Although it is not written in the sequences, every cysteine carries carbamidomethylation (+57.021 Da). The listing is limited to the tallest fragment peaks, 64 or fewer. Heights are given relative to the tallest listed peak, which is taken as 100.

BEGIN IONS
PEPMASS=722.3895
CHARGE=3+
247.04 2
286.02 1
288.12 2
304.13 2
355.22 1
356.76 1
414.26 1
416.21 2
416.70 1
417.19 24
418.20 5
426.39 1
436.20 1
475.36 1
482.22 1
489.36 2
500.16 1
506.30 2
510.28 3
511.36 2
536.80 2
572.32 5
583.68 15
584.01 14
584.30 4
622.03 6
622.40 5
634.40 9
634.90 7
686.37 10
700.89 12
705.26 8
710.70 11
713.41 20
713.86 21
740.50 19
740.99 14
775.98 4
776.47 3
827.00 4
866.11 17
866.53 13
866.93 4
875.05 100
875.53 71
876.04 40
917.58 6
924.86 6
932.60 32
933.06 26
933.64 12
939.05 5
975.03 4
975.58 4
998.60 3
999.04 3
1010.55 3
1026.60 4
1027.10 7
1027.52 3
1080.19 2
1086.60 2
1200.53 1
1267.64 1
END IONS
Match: LGMDPTAPDLHLGHTVLLHK
Posterior probability: 90%
Next best: none in contention
Modified residues: none
Bond coverage: 8 of 19
Taxon: Acidithiobacillus caldus
Precursor neutral mass: 2164.147 Da
Identified fragments:
- y4, 510.28
- y6 +TV, 710.70
- y11++, 634.40
- y13++ +PD, 740.50
- y14++ +A, 775.98
- y16++ +PT, 875.05
- y16+++, 583.68
- y17++ +D, 932.60
- y19++ +GM, 1026.60
- b4, 417.19
- b7 +PTA, 686.37
- y16-H2O++, 866.11
- b4 iso1, 418.20

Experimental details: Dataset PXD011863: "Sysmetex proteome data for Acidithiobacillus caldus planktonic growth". Sample origin: Acidithiobacillus caldus. Part of a biomining project studying planktonic and mineral-attached (biofilm) cells of acidophilic bacteria during chalcopyrite bioleaching, alone or in combinations and inoculation orders. This dataset holds proteomes of planktonic Acidithiobacillus caldus cells. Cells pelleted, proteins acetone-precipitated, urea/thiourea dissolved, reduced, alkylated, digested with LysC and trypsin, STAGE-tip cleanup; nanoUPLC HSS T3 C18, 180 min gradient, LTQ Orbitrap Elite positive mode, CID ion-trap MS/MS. The sample: material: planktonic cells. Proteins were proteolysed with trypsin. What were the spectra measured on? LTQ Orbitrap Elite. Fragment masses are of low resolution, good to about 0.5 m/z.